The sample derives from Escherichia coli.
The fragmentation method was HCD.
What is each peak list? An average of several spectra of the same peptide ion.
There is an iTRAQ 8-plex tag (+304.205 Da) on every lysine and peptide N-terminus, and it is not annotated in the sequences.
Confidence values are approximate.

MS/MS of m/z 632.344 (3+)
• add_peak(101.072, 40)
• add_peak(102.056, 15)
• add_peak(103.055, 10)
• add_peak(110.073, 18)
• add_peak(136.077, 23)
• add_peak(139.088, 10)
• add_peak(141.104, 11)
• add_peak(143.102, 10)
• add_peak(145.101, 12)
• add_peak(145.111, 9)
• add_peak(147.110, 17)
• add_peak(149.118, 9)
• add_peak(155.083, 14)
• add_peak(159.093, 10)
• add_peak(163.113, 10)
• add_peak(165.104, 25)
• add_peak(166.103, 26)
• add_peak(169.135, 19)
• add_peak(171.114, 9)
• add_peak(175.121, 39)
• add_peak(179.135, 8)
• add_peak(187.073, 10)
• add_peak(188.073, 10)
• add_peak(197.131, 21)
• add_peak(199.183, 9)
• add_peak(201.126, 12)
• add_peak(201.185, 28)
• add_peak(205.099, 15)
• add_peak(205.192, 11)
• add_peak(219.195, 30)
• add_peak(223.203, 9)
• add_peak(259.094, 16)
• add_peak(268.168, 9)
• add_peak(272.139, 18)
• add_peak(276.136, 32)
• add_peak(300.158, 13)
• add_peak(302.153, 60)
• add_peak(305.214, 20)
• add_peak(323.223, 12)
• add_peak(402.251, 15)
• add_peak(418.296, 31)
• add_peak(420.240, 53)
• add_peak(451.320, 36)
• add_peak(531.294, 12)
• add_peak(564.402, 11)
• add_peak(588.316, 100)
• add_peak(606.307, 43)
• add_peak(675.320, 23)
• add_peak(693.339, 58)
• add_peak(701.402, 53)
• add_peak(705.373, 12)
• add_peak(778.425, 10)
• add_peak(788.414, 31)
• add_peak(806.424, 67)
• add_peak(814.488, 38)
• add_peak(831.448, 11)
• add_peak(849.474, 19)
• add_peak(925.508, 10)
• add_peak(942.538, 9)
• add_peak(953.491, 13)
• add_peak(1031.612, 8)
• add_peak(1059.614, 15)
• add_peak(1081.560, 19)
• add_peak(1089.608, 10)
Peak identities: 588.32 is y5, 806.42 is b5, 693.34 is b4, 701.40 is y6, 420.24 is b1, 606.31 is b3, 101.07 is immonium Q, 175.12 is y1, 814.49 is y7, 276.14 is int FQ, 788.41 is b5-H2O, 675.32 is b4-H2O, 305.21 is intact tag, 1081.56 is b7, 272.14 is y2-NH3, 402.25 is y3, 102.06 is immonium E, 953.49 is b6, 300.16 is int LGE, 531.29 is y4, 201.13 is int SI, 778.43 is a5, 1089.61 is y9, 187.07 is int AD, 925.51 is y8-NH3, 942.54 is y8, 171.11 is int LG
Top hit: N[+0.9840]ADSIFQLLGELNR
Estimated probability: 0.99
Other contenders: nothing close
Molecular formula: C76[13C]7H135N22[15N]O27
Calculated mass: 1894.0103 Da
Intensity explained: 56%
Protein: Lipoprotein-releasing system ATP-binding protein LolD (lolD, P75957)